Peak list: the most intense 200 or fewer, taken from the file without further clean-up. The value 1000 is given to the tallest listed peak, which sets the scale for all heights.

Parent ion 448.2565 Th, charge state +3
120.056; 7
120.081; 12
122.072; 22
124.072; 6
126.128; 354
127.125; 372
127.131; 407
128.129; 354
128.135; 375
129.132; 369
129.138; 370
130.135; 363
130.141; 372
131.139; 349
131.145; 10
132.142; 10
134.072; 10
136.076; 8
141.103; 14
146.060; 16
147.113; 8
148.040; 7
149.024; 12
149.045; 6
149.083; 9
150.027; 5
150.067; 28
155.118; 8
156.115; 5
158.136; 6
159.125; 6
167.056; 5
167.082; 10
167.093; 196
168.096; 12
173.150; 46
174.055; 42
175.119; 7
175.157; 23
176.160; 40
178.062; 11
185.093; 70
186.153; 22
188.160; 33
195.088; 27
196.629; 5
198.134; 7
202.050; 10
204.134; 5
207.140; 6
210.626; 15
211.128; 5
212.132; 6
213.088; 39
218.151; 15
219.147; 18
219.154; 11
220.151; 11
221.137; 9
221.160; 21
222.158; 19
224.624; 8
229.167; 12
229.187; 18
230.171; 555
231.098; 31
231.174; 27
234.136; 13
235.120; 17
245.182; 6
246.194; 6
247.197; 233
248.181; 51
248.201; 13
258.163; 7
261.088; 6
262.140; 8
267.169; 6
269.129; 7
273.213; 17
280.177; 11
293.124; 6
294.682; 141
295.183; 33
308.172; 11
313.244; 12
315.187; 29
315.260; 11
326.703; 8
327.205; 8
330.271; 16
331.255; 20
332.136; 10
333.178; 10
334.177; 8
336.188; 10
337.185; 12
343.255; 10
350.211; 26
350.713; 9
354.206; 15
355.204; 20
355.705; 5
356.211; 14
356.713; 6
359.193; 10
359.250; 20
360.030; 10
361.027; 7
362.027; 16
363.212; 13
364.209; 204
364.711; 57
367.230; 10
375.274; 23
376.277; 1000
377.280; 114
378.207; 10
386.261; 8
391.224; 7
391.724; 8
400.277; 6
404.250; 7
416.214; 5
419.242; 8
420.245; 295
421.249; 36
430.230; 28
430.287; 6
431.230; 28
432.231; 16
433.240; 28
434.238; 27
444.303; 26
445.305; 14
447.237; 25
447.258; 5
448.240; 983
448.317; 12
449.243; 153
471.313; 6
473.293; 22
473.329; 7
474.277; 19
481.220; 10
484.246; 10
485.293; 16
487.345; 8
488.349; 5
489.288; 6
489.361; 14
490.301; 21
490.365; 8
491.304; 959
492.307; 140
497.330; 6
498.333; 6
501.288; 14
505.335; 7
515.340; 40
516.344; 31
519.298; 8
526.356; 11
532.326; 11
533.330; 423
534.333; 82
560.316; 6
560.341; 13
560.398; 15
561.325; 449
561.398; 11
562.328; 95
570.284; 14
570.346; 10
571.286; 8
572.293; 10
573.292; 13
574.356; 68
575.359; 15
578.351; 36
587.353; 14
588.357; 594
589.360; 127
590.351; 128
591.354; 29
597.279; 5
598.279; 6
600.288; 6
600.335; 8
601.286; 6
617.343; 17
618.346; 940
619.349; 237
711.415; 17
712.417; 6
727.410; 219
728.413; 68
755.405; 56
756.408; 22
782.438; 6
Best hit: (tmt)-W(diox)LGHPDK(tmt)
Match confidence: 0.90
Modified residues: a TMT 6/10/11-plex tag on the N-terminus, dioxidation on W1 and a TMT 6/10/11-plex tag on K7
Chemical formula: C56[13C]8H97N13[15N]2O16
Theoretical neutral mass: 1341.7447 Da
Precursor error: +2.2 ppm
Matched intensity: 76%
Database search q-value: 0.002
Organism: Mus musculus
Neutral mass: 1341.748 Da
Stretches of unproven order: W1-L2
Ion assignments:
126.128,reporter
127.125,reporter
127.131,reporter
128.129,reporter
128.135,reporter
129.132,reporter
129.138,reporter
130.135,reporter
130.141,reporter
131.139,reporter
131.145,reporter
132.142,reporter isotope
167.093,internal-GH-CO
168.096,internal-GH-CO isotope
185.093,internal-PD-CO
195.088,internal-GH
213.088,internal-PD
230.171,cleaved tag
231.174,cleaved tag isotope
235.120,internal-HP
294.682,y3 2+
295.183,y3 2+ isotope
308.172,internal-LGH
354.206,y4-H2O 2+
359.250,y1-NH3
363.212,y4 2+
376.277,y1
377.280,y1 isotope
378.207,b4 2+
391.724,y5 2+
420.245,a1
421.249,a1 isotope
473.293,y2-H2O
474.277,y2-NH3
484.246,b6 2+
491.304,y2
492.307,y2 isotope
533.330,a2
534.333,a2 isotope
561.325,b2
562.328,b2 isotope
570.346,y3-H2O
588.357,y3
589.360,y3 isotope
590.351,a3
591.354,a3 isotope
600.335,b3-H2O
618.346,b3
619.349,b3 isotope
727.410,a4
728.413,a4 isotope
755.405,b4
756.408,b4 isotope
782.438,y5

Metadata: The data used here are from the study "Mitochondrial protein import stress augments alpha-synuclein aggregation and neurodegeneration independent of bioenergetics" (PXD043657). The sample is from Mus musculus. Recorded for this sample: material: spinal cord, Triton X-100 insoluble fraction; extract: 0.5% Triton X-100 insoluble fraction. Digestion was done with trypsin. The mass spectrometer was Orbitrap Fusion Lumos.